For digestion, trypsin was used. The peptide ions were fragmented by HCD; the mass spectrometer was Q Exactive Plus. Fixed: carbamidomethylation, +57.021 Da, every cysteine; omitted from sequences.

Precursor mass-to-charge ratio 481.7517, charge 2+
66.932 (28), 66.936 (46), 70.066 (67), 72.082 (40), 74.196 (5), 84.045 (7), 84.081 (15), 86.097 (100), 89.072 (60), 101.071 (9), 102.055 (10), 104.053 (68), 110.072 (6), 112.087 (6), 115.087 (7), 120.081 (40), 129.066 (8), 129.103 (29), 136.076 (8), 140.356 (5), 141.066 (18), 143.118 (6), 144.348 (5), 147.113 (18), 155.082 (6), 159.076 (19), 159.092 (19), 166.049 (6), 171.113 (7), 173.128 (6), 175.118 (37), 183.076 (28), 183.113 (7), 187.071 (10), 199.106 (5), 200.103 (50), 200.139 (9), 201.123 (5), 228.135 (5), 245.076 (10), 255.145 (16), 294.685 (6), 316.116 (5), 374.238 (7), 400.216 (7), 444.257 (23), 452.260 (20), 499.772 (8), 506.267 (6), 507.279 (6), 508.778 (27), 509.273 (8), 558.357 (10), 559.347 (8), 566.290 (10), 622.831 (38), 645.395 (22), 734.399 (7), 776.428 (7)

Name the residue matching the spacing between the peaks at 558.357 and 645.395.
The gap equals 87.038 and corresponds to serine (S), which has a residue mass of 87.032.

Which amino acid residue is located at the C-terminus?
K, that is, lysine.

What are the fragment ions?
147.113,y1
374.238,y4
558.357,y6
645.395,y7
776.428,y8
187.071,b2
129.103,y1-H2O
159.076,a2
228.135,int GAV
72.082,immonium V
84.081,immonium K-NH3
86.097,immonium L/I
104.053,immonium M

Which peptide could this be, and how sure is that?
ADMSALGAVK (0.99)

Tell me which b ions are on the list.
b2.